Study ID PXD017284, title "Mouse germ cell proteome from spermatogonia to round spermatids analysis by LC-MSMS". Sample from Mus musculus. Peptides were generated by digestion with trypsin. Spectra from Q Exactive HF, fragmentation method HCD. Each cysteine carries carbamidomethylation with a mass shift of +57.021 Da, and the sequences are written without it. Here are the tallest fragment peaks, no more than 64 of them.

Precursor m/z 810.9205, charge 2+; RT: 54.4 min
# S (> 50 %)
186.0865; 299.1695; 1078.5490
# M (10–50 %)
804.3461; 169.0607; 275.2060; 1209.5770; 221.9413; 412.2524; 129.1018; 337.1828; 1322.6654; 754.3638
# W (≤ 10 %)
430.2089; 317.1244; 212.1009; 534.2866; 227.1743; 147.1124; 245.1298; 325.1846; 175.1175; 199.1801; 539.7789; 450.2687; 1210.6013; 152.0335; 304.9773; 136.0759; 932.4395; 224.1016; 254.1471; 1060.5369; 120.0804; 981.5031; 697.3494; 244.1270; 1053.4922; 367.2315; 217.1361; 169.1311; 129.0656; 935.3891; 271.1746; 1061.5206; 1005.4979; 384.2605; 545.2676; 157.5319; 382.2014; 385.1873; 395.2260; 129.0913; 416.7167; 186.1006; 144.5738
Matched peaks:
m/z 147.1124: y1 +K
m/z 275.2060: y2 +K
m/z 534.2866: y5 +GSN[Deamidated]
m/z 697.3494: y6 +Y
m/z 754.3638: y7 +G
m/z 981.5031: y9 +NI
m/z 1078.5490: y10 +P
m/z 539.7789: y10++
m/z 1209.5770: y11 +M
m/z 1322.6654: y12 +L
m/z 186.0865: b2 +GQ
m/z 299.1695: b3 +I
m/z 412.2524: b4 +L
m/z 129.1018: y1-H2O
m/z 1060.5369: y10-H2O
m/z 1061.5206: y10-NH3
m/z 169.0607: b2-NH3
m/z 395.2260: b4-NH3
m/z 271.1746: a3
m/z 384.2605: a4
m/z 199.1801: internal IL-CO
m/z 212.1009: internal PN
m/z 217.1361: internal LM-CO
m/z 227.1743: internal IL
m/z 244.1270: internal N[Deamidated]K
m/z 245.1298: internal LM
m/z 325.1846: internal PNI
m/z 545.2676: internal PNIGY
m/z 136.0759: imm(Y)
Peptide candidates:
1. GQILMPNIGYGSN[Deamidated]KK: confident
Elemental formula: C71H117N19O22S | Calculated mass: 1619.8341 Da | Share of listed intensity explained: 75% | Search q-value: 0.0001 | Organism: Mus musculus | Measured neutral mass: 1619.826 Da | Order not shown by the fragments: G1-Q2, N7-I8, G11-N13